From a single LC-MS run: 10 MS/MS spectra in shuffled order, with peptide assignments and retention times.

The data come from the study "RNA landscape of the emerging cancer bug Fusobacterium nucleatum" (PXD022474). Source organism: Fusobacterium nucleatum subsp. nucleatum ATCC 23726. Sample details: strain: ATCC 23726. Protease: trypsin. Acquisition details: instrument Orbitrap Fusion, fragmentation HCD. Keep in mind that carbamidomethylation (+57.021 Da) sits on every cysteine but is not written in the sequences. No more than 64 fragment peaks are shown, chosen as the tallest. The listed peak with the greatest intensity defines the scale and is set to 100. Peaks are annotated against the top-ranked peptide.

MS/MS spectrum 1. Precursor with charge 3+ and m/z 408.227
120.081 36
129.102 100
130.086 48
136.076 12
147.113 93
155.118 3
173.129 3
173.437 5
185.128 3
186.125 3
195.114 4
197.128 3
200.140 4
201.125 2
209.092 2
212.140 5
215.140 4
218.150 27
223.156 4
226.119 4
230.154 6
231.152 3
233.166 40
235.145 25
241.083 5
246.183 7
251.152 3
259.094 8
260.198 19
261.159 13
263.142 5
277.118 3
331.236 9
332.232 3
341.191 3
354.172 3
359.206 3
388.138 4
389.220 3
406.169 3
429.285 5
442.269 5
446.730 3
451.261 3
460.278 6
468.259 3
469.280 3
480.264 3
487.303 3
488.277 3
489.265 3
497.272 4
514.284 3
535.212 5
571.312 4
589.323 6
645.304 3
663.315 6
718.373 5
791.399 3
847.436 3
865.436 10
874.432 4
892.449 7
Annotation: 147.113 y1 +K; 218.150 y2 +A; 331.236 y3 +I; 460.278 y4 +E; 589.323 y5 +E; 718.373 y6 +E; 865.436 y7 +F; 497.272 y8 2+ +K; 230.154 b2 +TK; 892.449 b7; 446.730 b7 2+; 129.102 y1-H2O; 130.086 y1-NH3; 200.140 y2-H2O; 201.125 y2-NH3; 442.269 y4-H2O; 571.312 y5-H2O; 847.436 y7-H2O; 212.140 b2-H2O; 487.303 b4-H2O; 874.432 b7-H2O; 185.128 internal IA; 241.083 internal EE-H2O; 259.094 internal EE; 277.118 internal FE; 388.138 internal EEE; 120.081 immonium F
Candidate: TKKFEEEIAK (0.99)
RT (min): 18.1

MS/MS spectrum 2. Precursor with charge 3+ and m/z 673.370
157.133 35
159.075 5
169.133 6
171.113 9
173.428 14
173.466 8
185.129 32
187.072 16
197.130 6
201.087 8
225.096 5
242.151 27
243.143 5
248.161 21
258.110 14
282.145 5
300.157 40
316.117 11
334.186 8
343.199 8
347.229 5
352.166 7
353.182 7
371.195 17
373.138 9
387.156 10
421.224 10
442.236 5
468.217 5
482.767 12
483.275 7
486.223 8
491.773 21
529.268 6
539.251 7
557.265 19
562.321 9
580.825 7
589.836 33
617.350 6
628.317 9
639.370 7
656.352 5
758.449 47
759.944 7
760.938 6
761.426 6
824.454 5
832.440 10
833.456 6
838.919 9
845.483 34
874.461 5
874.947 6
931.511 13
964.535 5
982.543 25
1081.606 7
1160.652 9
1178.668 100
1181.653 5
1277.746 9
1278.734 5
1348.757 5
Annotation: 248.161 y2 +TK; 347.229 y3 +V; 562.321 y6 +SGA; 758.449 y8 +PV; 845.483 y9 +S; 982.543 y10 +H; 491.773 y10 2+; 1081.606 y11 +V; 1178.668 y12 +P; 589.836 y12 2+; 1277.746 y13 +V; 639.370 y13 2+; 1348.757 y14 +A; 759.944 y16 2+ +GL; 824.454 y17 2+ +E; 185.129 b2 +IA; 300.157 b3 +D; 371.195 b4 +A; 557.265 b6 +EG; 964.535 y10-H2O; 482.767 y10-H2O 2+; 1160.652 y12-H2O; 580.825 y12-H2O 2+; 282.145 b3-H2O; 353.182 b4-H2O; 539.251 b6-H2O; 157.133 a2; 343.199 a4; 529.268 a6; 169.133 internal VP-CO; 171.113 internal GL; 187.072 internal AD; 197.130 internal VP; 201.087 internal AE; 242.151 internal GLA; 258.110 internal ADA; 316.117 internal DAE; 373.138 internal DAEG; 387.156 internal ADAE; 421.224 internal PVHS
Candidate: IADAEGLAVPVHSPVSGAVTK (0.99)
RT (min): 26.9

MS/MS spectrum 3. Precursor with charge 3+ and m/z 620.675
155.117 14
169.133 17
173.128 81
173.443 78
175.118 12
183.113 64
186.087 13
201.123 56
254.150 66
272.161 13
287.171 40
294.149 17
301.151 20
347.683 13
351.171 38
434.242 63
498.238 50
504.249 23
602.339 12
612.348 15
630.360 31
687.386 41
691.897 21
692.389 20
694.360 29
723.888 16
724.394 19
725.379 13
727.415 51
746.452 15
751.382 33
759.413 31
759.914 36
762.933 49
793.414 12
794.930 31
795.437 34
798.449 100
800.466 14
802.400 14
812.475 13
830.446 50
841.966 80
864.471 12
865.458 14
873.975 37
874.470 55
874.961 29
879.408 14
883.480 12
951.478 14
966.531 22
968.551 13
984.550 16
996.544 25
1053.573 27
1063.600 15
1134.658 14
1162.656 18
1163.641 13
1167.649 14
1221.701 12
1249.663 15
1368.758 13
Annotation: 294.149 y2 +M[Oxidation]K; 351.171 y3 +G; 498.238 y4 +F; 694.360 y6 +PV; 347.683 y6 2+; 751.382 y7 +G; 864.471 y8 +L; 723.888 y13 2+; 759.413 y14 2+ +A; 794.930 y15 2+ +A; 830.446 y16 2+ +A; 873.975 y17 2+ +S; 201.123 b2 +LS; 272.161 b3 +A; 812.475 b8; 996.544 b10 +PS; 287.171 y3-CH4SO; 434.242 y4-CH4SO; 630.360 y6-CH4SO; 687.386 y7-CH4SO; 800.466 y8-CH4SO; 984.550 y10-CH4SO; 691.897 y13-CH4SO 2+; 727.415 y14-CH4SO 2+; 762.933 y15-CH4SO 2+; 798.449 y16-CH4SO 2+; 841.966 y17-CH4SO 2+; 865.458 y17-NH3 2+; 183.113 b2-H2O; 254.150 b3-H2O; 795.437 b8-NH3; 173.128 a2; 968.551 a10; 301.151 internal SAAA; 724.394 y13 2+ M+1; 759.914 y14 2+ M+1; 874.470 y17 2+ M+1
Candidate: LSAAAIREPSLGPVFGM[Oxidation]K (0.99)
RT (min): 29.2

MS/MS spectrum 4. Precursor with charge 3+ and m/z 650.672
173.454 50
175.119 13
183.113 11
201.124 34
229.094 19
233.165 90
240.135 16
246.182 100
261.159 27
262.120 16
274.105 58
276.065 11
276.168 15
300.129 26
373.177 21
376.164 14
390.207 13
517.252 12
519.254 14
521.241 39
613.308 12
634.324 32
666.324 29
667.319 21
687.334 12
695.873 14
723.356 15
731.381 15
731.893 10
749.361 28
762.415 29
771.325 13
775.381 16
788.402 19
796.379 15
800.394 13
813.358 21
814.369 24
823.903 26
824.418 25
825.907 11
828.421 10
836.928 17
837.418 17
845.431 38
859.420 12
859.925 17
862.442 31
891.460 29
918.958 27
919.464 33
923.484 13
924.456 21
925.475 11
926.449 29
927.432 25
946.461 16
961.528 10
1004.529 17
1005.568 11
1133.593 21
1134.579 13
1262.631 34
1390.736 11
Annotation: 246.182 y2 +VK; 521.241 y4 +CD; 634.324 y5 +I; 762.415 y6 +K; 891.460 y7 +E; 1004.529 y8 +L; 1133.593 y9 +E; 1262.631 y10 +E; 1390.736 y11 +K; 695.873 y11 2+; 731.381 y12 2+ +A; 788.402 y13 2+ +N; 845.431 y14 2+ +N; 918.958 y15 2+ +F; 261.159 b2 +IF; 946.461 b8; 836.928 y14-NH3 2+; 800.394 b7-NH3; 233.165 a2; 229.094 internal NN; 262.120 internal FN; 276.065 internal CD; 300.129 internal NNA; 376.164 internal FNN; 919.464 y15 2+ M+1
Candidate: IFNNAKEELEKICDVK (0.99)
Looks chimeric with: SGEVLM[Oxidation]FENTR, 2+, precursor 649.80. Ions: 175.119 y1; 274.105 b3; 276.168 y2; 390.207 y3; 519.254 y4; 666.324 y5; 813.358 y6
RT (min): 26.9

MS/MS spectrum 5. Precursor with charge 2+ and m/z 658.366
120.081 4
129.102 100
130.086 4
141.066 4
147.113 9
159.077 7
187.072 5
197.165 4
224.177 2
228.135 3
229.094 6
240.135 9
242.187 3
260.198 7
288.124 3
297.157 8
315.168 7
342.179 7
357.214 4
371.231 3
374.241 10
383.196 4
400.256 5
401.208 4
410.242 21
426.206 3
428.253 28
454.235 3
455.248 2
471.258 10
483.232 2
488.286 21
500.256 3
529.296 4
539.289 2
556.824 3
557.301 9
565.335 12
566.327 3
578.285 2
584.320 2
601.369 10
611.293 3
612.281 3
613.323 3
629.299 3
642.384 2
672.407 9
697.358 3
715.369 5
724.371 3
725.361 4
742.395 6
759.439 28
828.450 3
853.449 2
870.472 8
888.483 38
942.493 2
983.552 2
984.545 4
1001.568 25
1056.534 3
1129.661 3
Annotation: 147.113 y1 +K; 260.198 y2 +L; 374.241 y3 +N; 488.286 y4 +N; 601.369 y5 +I; 672.407 y6 +A; 759.439 y7 +S; 888.483 y8 +E; 1001.568 y9 +L; 1129.661 y10 +K; 565.335 y10 2+; 187.072 b2 +GE; 315.168 b3 +K; 428.253 b4 +L; 557.301 b5 +E; 715.369 b7 +SA; 828.450 b8 +I; 942.493 b9 +N; 1056.534 b10 +N; 129.102 y1-H2O; 130.086 y1-NH3; 242.187 y2-H2O; 357.214 y3-NH3; 471.258 y4-NH3; 870.472 y8-H2O; 983.552 y9-H2O; 984.545 y9-NH3; 556.824 y10-NH3 2+; 297.157 b3-H2O; 410.242 b4-H2O; 539.289 b5-H2O; 697.358 b7-H2O; 159.077 a2; 400.256 a4; 228.135 internal IN; 229.094 internal NN; 342.179 internal INN; 371.231 internal EKL; 401.208 internal LESA
Candidate: GEKLESAINNLK (0.99)
RT (min): 23.9

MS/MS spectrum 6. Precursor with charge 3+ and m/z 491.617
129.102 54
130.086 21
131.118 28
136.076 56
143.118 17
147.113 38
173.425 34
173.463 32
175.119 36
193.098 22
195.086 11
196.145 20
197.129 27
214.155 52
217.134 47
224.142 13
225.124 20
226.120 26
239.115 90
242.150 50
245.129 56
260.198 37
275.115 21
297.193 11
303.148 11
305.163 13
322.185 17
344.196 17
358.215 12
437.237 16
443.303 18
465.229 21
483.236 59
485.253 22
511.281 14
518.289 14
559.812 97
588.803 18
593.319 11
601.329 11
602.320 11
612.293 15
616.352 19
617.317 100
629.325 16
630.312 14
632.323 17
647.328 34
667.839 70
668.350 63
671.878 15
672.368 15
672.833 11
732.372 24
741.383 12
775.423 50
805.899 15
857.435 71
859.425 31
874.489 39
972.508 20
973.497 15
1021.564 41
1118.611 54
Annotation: 147.113 y1 +K; 260.198 y2 +L; 518.289 y4 +EE; 647.328 y5 +E; 775.423 y6 +K; 874.489 y7 +V; 1021.564 y8 +F; 511.281 y8 2+; 1118.611 y9 +P; 559.812 y9 2+; 616.352 y10 2+ +L; 242.150 b2 +IQ; 129.102 y1-H2O; 130.086 y1-NH3; 629.325 y5-H2O; 671.878 y11-NH3 2+; 224.142 b2-H2O; 225.124 b2-NH3; 214.155 a2; 344.196 internal PFV; 358.215 internal LPF
Candidate: IQLPFVKEEELK (0.99)
Looks chimeric with: HTPFFTGYRPQFYFR, 4+, precursor 491.75. Ions: 175.119 y1; 239.115 b2; 483.236 b4; 485.253 y3; 632.323 y4; 857.435 y6
RT (min): 30.0

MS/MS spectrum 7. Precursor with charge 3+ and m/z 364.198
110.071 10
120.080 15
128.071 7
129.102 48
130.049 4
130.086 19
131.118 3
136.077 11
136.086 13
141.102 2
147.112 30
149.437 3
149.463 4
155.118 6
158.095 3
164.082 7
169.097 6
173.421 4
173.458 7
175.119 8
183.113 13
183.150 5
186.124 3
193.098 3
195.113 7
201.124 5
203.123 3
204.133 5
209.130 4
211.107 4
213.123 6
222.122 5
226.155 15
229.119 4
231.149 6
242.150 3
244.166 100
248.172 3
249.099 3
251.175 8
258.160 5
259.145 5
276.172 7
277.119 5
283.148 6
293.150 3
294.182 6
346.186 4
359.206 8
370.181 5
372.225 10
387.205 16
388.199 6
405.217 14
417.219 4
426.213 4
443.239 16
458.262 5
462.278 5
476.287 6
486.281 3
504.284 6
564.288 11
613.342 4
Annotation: 147.112 y1 +K; 244.166 y2 +P; 458.262 y4 +VD; 276.172 b2 +KF; 405.217 b3 +E; 504.284 b4 +V; 129.102 y1-H2O; 130.086 y1-NH3; 226.155 y2-H2O; 258.160 b2-H2O; 259.145 b2-NH3; 387.205 b3-H2O; 476.287 a4; 120.080 immonium F
Candidate: KFEVEVDPK (0.99)
RT (min): 22.9

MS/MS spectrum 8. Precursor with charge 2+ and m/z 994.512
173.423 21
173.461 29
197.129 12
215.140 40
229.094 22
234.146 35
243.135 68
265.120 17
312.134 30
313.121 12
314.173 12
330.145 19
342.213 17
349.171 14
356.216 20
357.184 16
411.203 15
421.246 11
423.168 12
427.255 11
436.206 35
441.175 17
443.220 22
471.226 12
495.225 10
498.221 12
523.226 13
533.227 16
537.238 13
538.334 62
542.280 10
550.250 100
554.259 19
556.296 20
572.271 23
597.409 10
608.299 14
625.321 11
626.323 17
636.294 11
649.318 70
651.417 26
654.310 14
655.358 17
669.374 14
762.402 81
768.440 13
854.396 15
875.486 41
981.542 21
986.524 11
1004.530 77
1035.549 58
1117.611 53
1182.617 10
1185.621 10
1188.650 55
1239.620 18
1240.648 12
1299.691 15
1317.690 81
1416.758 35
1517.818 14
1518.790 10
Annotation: 234.146 y2 +SK; 349.171 y3 +D; 436.206 y4 +S; 550.250 y5 +N; 649.318 y6 +V; 762.402 y7 +L; 875.486 y8 +I; 1004.530 y9 +E; 1117.611 y10 +I; 1188.650 y11 +A; 1317.690 y12 +E; 1416.758 y13 +V; 1517.818 y14 +T; 243.135 b2 +LE; 357.184 b3 +N; 471.226 b4 +N; 572.271 b5 +T; 533.227 y5-NH3; 986.524 y9-H2O; 1299.691 y12-H2O; 554.259 b5-H2O; 654.310 b6-NH3; 854.396 b8-NH3; 215.140 a2; 229.094 internal NN; 314.173 internal EAI; 330.145 internal NNT; 356.216 internal IEI; 427.255 internal AIEI
Candidate: LENNTVEAIEILVNSDSK (0.99)
RT (min): 36.2

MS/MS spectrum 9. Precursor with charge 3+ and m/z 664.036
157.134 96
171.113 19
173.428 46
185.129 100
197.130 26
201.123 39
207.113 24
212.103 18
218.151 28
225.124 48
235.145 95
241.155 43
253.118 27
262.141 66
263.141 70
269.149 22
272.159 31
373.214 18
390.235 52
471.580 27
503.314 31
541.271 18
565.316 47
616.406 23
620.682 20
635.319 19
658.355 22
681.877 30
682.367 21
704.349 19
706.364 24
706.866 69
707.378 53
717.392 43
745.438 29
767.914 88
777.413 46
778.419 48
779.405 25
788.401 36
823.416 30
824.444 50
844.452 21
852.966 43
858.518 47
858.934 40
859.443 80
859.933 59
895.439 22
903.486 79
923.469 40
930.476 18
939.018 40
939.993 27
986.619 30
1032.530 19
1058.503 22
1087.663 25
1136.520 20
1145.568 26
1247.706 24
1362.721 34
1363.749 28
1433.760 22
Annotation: 262.141 y2 +DK; 390.235 y3 +K; 503.314 y4 +L; 616.406 y5 +L; 745.438 y6 +E; 858.518 y7 +L; 986.619 y8 +K; 1087.663 y9 +T; 1247.706 y10 +C; 1362.721 y11 +D; 681.877 y11 2+; 1433.760 y12 +A; 717.392 y12 2+; 767.914 y13 2+ +T; 824.444 y14 2+ +L; 852.966 y15 2+ +G; 903.486 y16 2+ +T; 939.018 y17 2+ +A; 185.129 b2 +IA; 373.214 y3-NH3; 844.452 y15-NH3 2+; 930.476 y17-NH3 2+; 157.134 a2; 658.355 precursor-NH3 3+; 171.113 internal GL; 272.159 internal TGL
Candidate: IATGLTADCTKLELLKDK (0.99)
RT (min): 26.5

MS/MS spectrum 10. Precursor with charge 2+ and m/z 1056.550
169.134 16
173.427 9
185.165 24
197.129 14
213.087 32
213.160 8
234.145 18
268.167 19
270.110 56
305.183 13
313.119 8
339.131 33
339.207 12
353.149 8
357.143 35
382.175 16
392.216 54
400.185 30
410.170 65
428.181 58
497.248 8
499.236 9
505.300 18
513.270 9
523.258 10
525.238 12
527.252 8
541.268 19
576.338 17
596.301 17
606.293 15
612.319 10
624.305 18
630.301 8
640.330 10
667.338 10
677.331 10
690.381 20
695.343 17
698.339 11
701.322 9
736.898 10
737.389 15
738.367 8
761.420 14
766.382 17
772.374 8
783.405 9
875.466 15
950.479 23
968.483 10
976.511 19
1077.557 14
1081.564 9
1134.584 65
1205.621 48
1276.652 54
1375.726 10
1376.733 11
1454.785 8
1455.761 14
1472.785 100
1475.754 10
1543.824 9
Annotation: 234.145 y2 +SK; 305.183 y3 +A; 392.216 y4 +S; 505.300 y5 +I; 576.338 y6 +A; 690.381 y7 +N; 761.420 y8 +A; 875.466 y9 +N; 976.511 y10 +T; 1077.557 y11 +T; 1134.584 y12 +G; 1205.621 y13 +A; 1276.652 y14 +A; 1375.726 y15 +V; 1472.785 y16 +P; 736.898 y16 2+; 1543.824 y17 +A; 950.479 y21 2+; 213.160 b2 +IV; 640.330 b7; 737.389 b8 +P; 1454.785 y16-H2O; 1455.761 y16-NH3; 185.165 a2; 169.134 internal VP-CO; 197.129 internal VP; 213.087 internal PD; 268.167 internal APV; 270.110 internal PDG; 339.207 internal APVA; 357.143 internal PDGS; 428.181 internal PDGSA; 1376.733 y15 M+1
Candidate: IVPDGSAPVAAGTTNANAISASK (0.99)
RT (min): 24.2